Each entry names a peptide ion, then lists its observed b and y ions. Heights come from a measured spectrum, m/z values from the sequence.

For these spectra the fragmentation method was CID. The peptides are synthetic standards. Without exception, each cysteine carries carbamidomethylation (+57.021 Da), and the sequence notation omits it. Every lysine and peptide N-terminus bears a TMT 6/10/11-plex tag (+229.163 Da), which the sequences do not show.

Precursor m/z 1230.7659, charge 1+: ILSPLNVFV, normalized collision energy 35
MZ: 456.338 | ab: 11 | ann: b2; MZ: 543.370 | ab: 28 | ann: b3; MZ: 640.423 | ab: 3 | ann: b4; MZ: 688.403 | ab: 9 | ann: y6; MZ: 753.507 | ab: 15 | ann: b5
MZ: 775.435 | ab: 3 | ann: y7; MZ: 867.550 | ab: 49 | ann: b6; MZ: 888.519 | ab: 2 | ann: y8; MZ: 966.619 | ab: 100 | ann: b7; MZ: 1113.687 | ab: 50 | ann: b8

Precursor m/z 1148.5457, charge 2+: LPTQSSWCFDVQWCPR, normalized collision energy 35
MZ: 343.254 | ab: 13 | ann: b1; MZ: 432.202 | ab: 5 | ann: y3; MZ: 440.307 | ab: 1 | ann: b2; MZ: 541.355 | ab: 3 | ann: b3; MZ: 618.282 | ab: 11 | ann: y4
MZ: 669.413 | ab: 8 | ann: b4; MZ: 746.340 | ab: 20 | ann: y5; MZ: 756.445 | ab: 9 | ann: b5; MZ: 843.477 | ab: 9 | ann: b6; MZ: 845.409 | ab: 100 | ann: y6
MZ: 878.372 | ab: 2 | ann: y13 2+; MZ: 960.436 | ab: 15 | ann: y7; MZ: 977.422 | ab: 18 | ann: y15 2+; MZ: 1029.557 | ab: 12 | ann: b7; MZ: 1107.504 | ab: 22 | ann: y8
MZ: 1189.587 | ab: 8 | ann: b8; MZ: 1267.535 | ab: 26 | ann: y9; MZ: 1336.656 | ab: 6 | ann: b9; MZ: 1451.683 | ab: 62 | ann: b10; MZ: 1453.614 | ab: 20 | ann: y10
MZ: 1540.646 | ab: 19 | ann: y11; MZ: 1550.751 | ab: 11 | ann: b11; MZ: 1627.678 | ab: 22 | ann: y12; MZ: 1678.810 | ab: 9 | ann: b12; MZ: 1755.737 | ab: 3 | ann: y13
MZ: 1856.784 | ab: 3 | ann: y14; MZ: 1864.889 | ab: 5 | ann: b13; MZ: 1953.837 | ab: 77 | ann: y15

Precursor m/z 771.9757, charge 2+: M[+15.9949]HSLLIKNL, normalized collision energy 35
MZ: 377.206 | ab: 13 | ann: b1; MZ: 414.236 | ab: 2 | ann: b5 2+; MZ: 470.778 | ab: 5 | ann: b6 2+; MZ: 471.831 | ab: 7 | ann: y6 2+; MZ: 514.265 | ab: 10 | ann: b2
MZ: 515.347 | ab: 3 | ann: y7 2+; MZ: 583.877 | ab: 12 | ann: y8 2+; MZ: 601.297 | ab: 20 | ann: b3; MZ: 603.403 | ab: 61 | ann: y3; MZ: 649.407 | ab: 74 | ann: b7 2+
MZ: 706.428 | ab: 100 | ann: b8 2+; MZ: 714.381 | ab: 23 | ann: b4; MZ: 716.487 | ab: 52 | ann: y4; MZ: 827.465 | ab: 26 | ann: b5; MZ: 829.571 | ab: 43 | ann: y5
MZ: 940.549 | ab: 31 | ann: b6; MZ: 942.655 | ab: 35 | ann: y6; MZ: 1029.687 | ab: 45 | ann: y7; MZ: 1166.746 | ab: 62 | ann: y8

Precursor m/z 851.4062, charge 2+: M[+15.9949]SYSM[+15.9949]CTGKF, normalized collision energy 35
MZ: 377.206 | ab: 19 | ann: b1; MZ: 464.238 | ab: 10 | ann: b2; MZ: 523.344 | ab: 7 | ann: y2; MZ: 538.259 | ab: 1 | ann: y7 2+; MZ: 580.366 | ab: 32 | ann: y3
MZ: 627.301 | ab: 15 | ann: b3; MZ: 663.307 | ab: 3 | ann: y9 2+; MZ: 681.413 | ab: 21 | ann: y4; MZ: 714.333 | ab: 18 | ann: b4; MZ: 768.867 | ab: 100 | ann: b9 2+
MZ: 841.444 | ab: 13 | ann: y5; MZ: 861.368 | ab: 4 | ann: b5; MZ: 988.479 | ab: 12 | ann: y6; MZ: 1021.399 | ab: 8 | ann: b6; MZ: 1075.511 | ab: 30 | ann: y7
MZ: 1122.447 | ab: 9 | ann: b7; MZ: 1179.468 | ab: 5 | ann: b8; MZ: 1238.575 | ab: 12 | ann: y8; MZ: 1325.607 | ab: 33 | ann: y9

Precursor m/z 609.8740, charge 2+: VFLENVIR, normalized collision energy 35
MZ: 175.119 | ab: 9 | ann: y1; MZ: 288.203 | ab: 4 | ann: y2; MZ: 329.239 | ab: 34 | ann: b1; MZ: 387.271 | ab: 8 | ann: y3; MZ: 445.758 | ab: 4 | ann: y7 2+
MZ: 476.307 | ab: 21 | ann: b2; MZ: 501.314 | ab: 57 | ann: y4; MZ: 589.391 | ab: 34 | ann: b3; MZ: 630.357 | ab: 9 | ann: y5; MZ: 718.434 | ab: 58 | ann: b4
MZ: 743.441 | ab: 21 | ann: y6; MZ: 832.477 | ab: 43 | ann: b5; MZ: 890.509 | ab: 100 | ann: y7; MZ: 931.545 | ab: 70 | ann: b6; MZ: 1044.629 | ab: 51 | ann: b7

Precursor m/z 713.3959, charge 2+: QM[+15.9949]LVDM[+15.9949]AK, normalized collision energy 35
MZ: 358.229 | ab: 23 | ann: b1; MZ: 376.276 | ab: 15 | ann: y1; MZ: 447.313 | ab: 8 | ann: y2; MZ: 505.264 | ab: 8 | ann: b2; MZ: 594.348 | ab: 85 | ann: y3
MZ: 618.348 | ab: 23 | ann: b3; MZ: 808.444 | ab: 15 | ann: y5; MZ: 832.444 | ab: 100 | ann: b5; MZ: 921.528 | ab: 8 | ann: y6; MZ: 1050.516 | ab: 8 | ann: b7
MZ: 1068.563 | ab: 15 | ann: y7

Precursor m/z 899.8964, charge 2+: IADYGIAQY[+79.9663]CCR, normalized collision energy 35
MZ: 335.150 | ab: 2 | ann: y2; MZ: 343.254 | ab: 16 | ann: b1; MZ: 414.291 | ab: 12 | ann: b2; MZ: 495.180 | ab: 3 | ann: y3; MZ: 529.318 | ab: 100 | ann: b3
MZ: 692.382 | ab: 13 | ann: b4; MZ: 693.254 | ab: 4 | ann: y10 2+; MZ: 728.773 | ab: 8 | ann: y11 2+; MZ: 738.210 | ab: 8 | ann: y4; MZ: 749.403 | ab: 22 | ann: b5
MZ: 862.487 | ab: 36 | ann: b6; MZ: 866.268 | ab: 7 | ann: y5; MZ: 933.524 | ab: 17 | ann: b7; MZ: 937.306 | ab: 35 | ann: y6; MZ: 1050.390 | ab: 7 | ann: y7
MZ: 1061.583 | ab: 13 | ann: b8; MZ: 1107.411 | ab: 23 | ann: y8; MZ: 1270.474 | ab: 94 | ann: y9; MZ: 1304.613 | ab: 4 | ann: b9; MZ: 1385.501 | ab: 11 | ann: y10
MZ: 1456.539 | ab: 20 | ann: y11; MZ: 1464.643 | ab: 2 | ann: b10; MZ: 1624.674 | ab: 4 | ann: b11

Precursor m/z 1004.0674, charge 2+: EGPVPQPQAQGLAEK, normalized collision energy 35
MZ: 359.213 | ab: 12 | ann: b1; MZ: 376.276 | ab: 21 | ann: y1; MZ: 416.234 | ab: 7 | ann: b2; MZ: 505.318 | ab: 10 | ann: y2; MZ: 513.287 | ab: 10 | ann: b3
MZ: 576.355 | ab: 14 | ann: y3; MZ: 585.838 | ab: 13 | ann: y9 2+; MZ: 612.355 | ab: 70 | ann: b4; MZ: 689.440 | ab: 5 | ann: y4; MZ: 698.393 | ab: 11 | ann: y11 2+
MZ: 709.408 | ab: 7 | ann: b5; MZ: 746.461 | ab: 30 | ann: y5; MZ: 796.454 | ab: 2 | ann: y13 2+; MZ: 824.965 | ab: 6 | ann: y14 2+; MZ: 837.467 | ab: 50 | ann: b6
MZ: 874.520 | ab: 9 | ann: y6; MZ: 945.557 | ab: 20 | ann: y7; MZ: 1062.578 | ab: 9 | ann: b8; MZ: 1073.615 | ab: 2 | ann: y8; MZ: 1133.615 | ab: 8 | ann: b9
MZ: 1170.668 | ab: 78 | ann: y9; MZ: 1261.674 | ab: 7 | ann: b10; MZ: 1298.727 | ab: 12 | ann: y10; MZ: 1318.695 | ab: 2 | ann: b11; MZ: 1395.779 | ab: 100 | ann: y11
MZ: 1431.779 | ab: 4 | ann: b12; MZ: 1494.848 | ab: 1 | ann: y12; MZ: 1502.816 | ab: 6 | ann: b13; MZ: 1591.901 | ab: 3 | ann: y13; MZ: 1631.859 | ab: 12 | ann: b14
MZ: 1648.922 | ab: 9 | ann: y14